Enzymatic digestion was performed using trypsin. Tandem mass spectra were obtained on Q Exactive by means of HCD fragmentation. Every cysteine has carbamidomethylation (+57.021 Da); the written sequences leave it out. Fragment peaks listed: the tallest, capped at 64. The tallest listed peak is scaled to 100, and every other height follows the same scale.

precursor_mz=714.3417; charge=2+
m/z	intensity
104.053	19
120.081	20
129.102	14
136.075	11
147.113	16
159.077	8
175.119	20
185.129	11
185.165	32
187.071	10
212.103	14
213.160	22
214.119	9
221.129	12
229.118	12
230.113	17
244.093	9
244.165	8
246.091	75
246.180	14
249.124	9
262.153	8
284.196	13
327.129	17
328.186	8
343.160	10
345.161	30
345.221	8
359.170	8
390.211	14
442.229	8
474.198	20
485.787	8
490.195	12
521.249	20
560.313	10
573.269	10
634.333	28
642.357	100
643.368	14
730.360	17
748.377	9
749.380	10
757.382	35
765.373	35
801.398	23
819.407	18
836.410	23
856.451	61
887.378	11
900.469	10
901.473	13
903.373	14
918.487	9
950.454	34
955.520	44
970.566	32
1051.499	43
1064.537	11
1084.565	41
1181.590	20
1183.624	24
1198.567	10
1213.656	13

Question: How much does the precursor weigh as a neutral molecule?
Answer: The value is 1426.669 Da, the product of (m/z − 1.00728) and 2.

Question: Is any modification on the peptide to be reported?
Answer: No, none.

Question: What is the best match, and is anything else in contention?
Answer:
1) GATFTNAMLMQSR: 0.99

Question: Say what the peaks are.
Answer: Imm-M (104.053) | Imm-F (120.081) | y(1) (175.119) | b(3)-H2O (212.103) | b(3) (230.113) | y(2) (262.153) | b(4)-H2O (359.170) | y(3) (390.211) | y(4) (521.249) | y(5) (634.333) | y(6) (765.373) | y(7) (836.410) | y(8) (950.454) | y(9) (1051.499) | y(10) (1198.567)
Apparently also in the isolation window: MNVEVVDPAEGIR (2+), giving b(2) (246.091) | b(3) (345.161) | y(3) (345.221) | b(4) (474.198) | b(5) (573.269) | y(6) (642.357) | y(7) (757.382) | y(8) (856.451) | y(9) (955.520) | y(10) (1084.565) | y(11) (1183.624)